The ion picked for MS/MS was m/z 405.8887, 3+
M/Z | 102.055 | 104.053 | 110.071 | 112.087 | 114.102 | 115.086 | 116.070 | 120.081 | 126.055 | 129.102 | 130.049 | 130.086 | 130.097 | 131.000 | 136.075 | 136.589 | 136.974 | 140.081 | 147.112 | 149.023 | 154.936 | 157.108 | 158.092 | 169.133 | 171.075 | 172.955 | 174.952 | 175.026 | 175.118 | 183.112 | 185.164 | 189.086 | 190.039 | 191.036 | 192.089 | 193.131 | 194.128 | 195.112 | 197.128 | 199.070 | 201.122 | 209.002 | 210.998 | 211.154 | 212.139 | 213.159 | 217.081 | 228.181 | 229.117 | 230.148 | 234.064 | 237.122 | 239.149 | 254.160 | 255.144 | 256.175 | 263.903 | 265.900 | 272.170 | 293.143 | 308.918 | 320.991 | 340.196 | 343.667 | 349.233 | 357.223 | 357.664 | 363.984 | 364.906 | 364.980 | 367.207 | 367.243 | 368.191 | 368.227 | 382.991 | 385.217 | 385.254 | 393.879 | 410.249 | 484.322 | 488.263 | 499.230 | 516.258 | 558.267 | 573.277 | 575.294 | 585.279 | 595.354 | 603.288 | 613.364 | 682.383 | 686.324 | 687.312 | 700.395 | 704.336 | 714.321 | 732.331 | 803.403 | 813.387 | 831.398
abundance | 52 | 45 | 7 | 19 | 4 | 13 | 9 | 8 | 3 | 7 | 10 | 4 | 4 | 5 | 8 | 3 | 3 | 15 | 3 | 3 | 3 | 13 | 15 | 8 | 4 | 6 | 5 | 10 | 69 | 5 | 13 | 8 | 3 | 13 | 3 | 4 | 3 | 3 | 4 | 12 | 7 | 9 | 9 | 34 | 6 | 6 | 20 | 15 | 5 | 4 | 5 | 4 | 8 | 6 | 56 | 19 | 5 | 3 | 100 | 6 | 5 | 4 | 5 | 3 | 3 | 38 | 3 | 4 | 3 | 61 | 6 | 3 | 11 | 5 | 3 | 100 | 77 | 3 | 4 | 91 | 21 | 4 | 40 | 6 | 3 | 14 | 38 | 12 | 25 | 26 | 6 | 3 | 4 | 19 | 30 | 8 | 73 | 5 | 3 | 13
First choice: RVEMSEVLPR - firm, 99%
Monoisotopic mass: 1214.6441 Da; Explained intensity: 77%; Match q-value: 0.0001; Protein match: BMA-PQN-22 (Bma-pqn-22, A0A4E9ETY6); Species: Brugia malayi; Observed mass: 1214.644 Da; Residues whose order the peaks leave open: R1-V2
Ion assignments:
- imm. E, 102.06
- imm. M, 104.05
- imm. R-NH3, 112.09
- b2-NH3++, 120.08
- y2++, 136.59
- y1-H2O, 157.11
- y1-NH3, 158.09
- y1, 175.12
- int(VL-CO), 185.16
- int(SE-CO), 189.09
- y3++, 193.13
- int(SE-H2O), 199.07
- int(VE-CO), 201.12
- int(VL), 213.16
- int(SE), 217.08
- a2, 228.18
- int(VE), 229.12
- b2-NH3, 239.15
- y2-H2O, 254.16
- y2-NH3, 255.14
- b2, 256.18
- y2, 272.17
- b5-H2O++, 293.14
- a3, 357.22
- b6-H2O++, 357.66
- b3-H2O, 367.21
- y3-H2O, 367.24
- b3-NH3, 368.19
- y3-NH3, 368.23
- b3, 385.22
- y3, 385.25
- y4, 484.32
- a4, 488.26
- b4-NH3, 499.23
- b4, 516.26
- a5, 575.29
- b5-H2O, 585.28
- y5-H2O, 595.35
- b5, 603.29
- y5, 613.36
- y6-H2O, 682.38
- y6, 700.40
- a6, 704.34
- b6-H2O, 714.32
- b6, 732.33
- a7, 803.40
- b7-H2O, 813.39
- b7, 831.40

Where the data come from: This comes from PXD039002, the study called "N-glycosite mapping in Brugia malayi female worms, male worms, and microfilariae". Sample origin: Brugia malayi. The sample: material: whole worms; time: adult male; treatment: PNGase F deglycosylation in 18O water; extract: total tryptic peptides (no enrichment). For digestion, trypsin was used. MS used: Q Exactive.